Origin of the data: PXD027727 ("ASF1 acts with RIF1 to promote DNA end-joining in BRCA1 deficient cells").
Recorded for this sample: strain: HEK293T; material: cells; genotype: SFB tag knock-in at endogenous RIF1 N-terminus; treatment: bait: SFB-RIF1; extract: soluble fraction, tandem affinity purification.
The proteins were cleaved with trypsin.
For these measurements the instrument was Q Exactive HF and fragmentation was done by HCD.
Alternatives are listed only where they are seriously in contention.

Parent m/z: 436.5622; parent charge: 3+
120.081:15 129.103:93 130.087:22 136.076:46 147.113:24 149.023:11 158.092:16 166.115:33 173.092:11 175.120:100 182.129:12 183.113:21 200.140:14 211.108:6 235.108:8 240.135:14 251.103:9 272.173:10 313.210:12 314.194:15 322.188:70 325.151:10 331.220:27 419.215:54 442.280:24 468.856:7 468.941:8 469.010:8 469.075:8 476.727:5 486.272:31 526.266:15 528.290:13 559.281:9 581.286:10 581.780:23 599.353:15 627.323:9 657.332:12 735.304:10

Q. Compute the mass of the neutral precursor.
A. 1306.665 Da, which is the difference m/z − 1.00728 multiplied by 3.

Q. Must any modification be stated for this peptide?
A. Yes, deamidation on N4.

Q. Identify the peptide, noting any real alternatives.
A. KQVN(deam)YEVDRR (almost certain, 99%)

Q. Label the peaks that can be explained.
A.
* 120.081 = b2-H2O++
* 136.076 = Y immonium
* 158.092 = y1-NH3
* 166.115 = y2++
* 175.120 = y1
* 240.135 = b2-NH3
* 313.210 = y2-H2O
* 314.194 = y2-NH3
* 331.220 = y2
* 419.215 = y6++
* 476.727 = y7++
* 526.266 = y8++
* 528.290 = y4-NH3
* 581.286 = y9-H2O++
* 581.780 = y9-NH3++
* 657.332 = y5-NH3